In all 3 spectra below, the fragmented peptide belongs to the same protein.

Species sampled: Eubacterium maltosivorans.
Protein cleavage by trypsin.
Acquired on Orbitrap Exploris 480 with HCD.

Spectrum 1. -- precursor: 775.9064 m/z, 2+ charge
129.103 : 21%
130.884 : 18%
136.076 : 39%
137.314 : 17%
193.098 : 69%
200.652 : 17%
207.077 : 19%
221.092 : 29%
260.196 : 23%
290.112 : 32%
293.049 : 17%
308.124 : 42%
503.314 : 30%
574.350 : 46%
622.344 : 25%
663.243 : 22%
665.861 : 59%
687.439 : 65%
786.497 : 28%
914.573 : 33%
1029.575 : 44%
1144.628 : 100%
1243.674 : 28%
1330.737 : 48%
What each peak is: 260.196 y2, 503.314 y4, 574.350 y5, 687.439 y6, 786.497 y7, 914.573 y8, 1029.575 y9, 1144.628 y10, 1243.674 y11, 622.344 y11 2+, 1330.737 y12, 665.861 y12 2+, 221.092 b2, 308.124 b3, 129.103 y1-H2O, 290.112 b3-H2O, 193.098 a2, 136.076 Y immonium
Call: GYSVDDQVLADKLK
Reliability: high, 99%

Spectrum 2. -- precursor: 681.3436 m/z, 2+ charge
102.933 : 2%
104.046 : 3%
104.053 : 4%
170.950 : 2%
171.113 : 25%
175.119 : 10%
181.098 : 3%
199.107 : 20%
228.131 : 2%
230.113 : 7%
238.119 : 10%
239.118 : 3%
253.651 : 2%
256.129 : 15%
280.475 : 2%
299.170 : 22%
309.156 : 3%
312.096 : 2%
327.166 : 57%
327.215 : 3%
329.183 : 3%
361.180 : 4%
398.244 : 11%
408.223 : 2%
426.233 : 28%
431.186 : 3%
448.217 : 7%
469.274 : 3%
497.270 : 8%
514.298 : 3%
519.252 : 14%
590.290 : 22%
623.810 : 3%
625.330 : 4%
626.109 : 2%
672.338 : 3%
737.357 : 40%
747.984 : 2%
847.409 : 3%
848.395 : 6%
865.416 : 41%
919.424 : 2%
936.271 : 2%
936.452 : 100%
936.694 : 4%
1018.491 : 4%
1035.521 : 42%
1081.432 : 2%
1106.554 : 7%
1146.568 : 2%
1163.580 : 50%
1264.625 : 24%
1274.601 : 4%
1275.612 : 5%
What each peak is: 175.119 y1, 361.180 y3, 448.217 y4, 519.252 y5, 590.290 y6, 737.357 y7, 865.416 y8, 936.452 y9, 1035.521 y10, 1106.554 y11, 1163.580 y12, 1264.625 y13, 199.107 b2, 256.129 b3, 327.166 b4, 426.233 b5, 497.270 b6, 625.330 b7, 431.186 y4-NH3, 847.409 y8-H2O, 848.395 y8-NH3, 919.424 y9-NH3, 1018.491 y10-NH3, 623.810 y13-H2O 2+, 181.098 b2-H2O, 238.119 b3-H2O, 309.156 b4-H2O, 408.223 b5-H2O, 171.113 a2, 228.131 a3, 299.170 a4, 469.274 a6, 672.338 parent-H2O 2+, 230.113 internal TGA, 329.183 internal TGAV
Call: PTGAVAQFAASGER
Reliability: high, 99%

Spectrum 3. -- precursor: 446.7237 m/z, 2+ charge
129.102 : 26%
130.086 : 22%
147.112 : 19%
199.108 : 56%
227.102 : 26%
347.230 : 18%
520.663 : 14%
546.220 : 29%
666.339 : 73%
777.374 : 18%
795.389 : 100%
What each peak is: 147.112 y1, 347.230 y3, 666.339 y6, 795.389 y7, 227.102 b2, 546.220 b5, 129.102 y1-H2O, 130.086 y1-NH3, 777.374 y7-H2O, 199.108 a2
Call: PEGFDSIK
Reliability: high, 98%

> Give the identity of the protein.
Pyruvate:ferredoxin oxidoreductase (nifJ, A0A4P9C5U9).

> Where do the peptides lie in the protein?
PEGFDSIK (720-727), GYSVDDQVLADKLK (936-949), PTGAVAQFAASGER (1012-1025).

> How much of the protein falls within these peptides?
The peptides include 36 of the 1178 residues of the protein (3%).